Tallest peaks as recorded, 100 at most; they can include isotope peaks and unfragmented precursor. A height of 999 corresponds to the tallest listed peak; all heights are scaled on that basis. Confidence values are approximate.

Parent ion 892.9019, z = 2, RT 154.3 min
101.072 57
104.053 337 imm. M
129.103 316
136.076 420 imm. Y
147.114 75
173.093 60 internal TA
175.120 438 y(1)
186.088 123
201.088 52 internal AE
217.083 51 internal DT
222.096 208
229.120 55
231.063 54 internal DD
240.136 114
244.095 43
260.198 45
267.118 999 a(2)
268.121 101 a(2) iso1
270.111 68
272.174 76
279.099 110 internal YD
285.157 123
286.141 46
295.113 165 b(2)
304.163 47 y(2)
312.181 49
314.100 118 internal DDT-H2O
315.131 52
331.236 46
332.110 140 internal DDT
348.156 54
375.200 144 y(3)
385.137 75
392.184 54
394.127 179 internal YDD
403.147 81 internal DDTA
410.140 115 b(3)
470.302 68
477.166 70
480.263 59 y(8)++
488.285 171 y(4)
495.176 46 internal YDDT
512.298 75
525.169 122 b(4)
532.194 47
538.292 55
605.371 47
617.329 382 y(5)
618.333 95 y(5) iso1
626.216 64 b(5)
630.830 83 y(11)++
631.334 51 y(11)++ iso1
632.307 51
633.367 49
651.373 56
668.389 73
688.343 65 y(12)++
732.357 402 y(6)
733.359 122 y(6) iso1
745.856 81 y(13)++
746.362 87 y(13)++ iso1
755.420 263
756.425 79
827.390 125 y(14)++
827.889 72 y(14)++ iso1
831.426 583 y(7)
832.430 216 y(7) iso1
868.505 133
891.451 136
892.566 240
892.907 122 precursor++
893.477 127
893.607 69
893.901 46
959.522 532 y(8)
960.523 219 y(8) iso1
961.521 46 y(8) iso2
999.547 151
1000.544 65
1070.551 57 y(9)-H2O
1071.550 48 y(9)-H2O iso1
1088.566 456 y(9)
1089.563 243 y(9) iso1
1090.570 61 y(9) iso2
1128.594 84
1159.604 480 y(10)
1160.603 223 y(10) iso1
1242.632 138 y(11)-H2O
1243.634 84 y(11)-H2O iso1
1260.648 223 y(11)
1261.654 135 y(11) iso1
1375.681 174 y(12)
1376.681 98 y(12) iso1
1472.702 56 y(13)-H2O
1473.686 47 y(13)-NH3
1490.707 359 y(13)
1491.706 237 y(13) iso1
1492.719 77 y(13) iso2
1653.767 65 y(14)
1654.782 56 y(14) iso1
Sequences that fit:
1. MYDDTAEKVDEIAER	confident, 99%
Mods: none | Formula: C74H117N19O30S | Calculated monoisotopic mass: 1783.7934 Da | Cleavages seen: 14 of 14 | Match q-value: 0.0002 | Precursor neutral mass: 1783.789 Da

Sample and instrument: Experimental condition: organism: human gut metagenome; material: feces; clinical group: healthy. The peptides come from proteins digested with trypsin. Setup: orbitrap, HCD.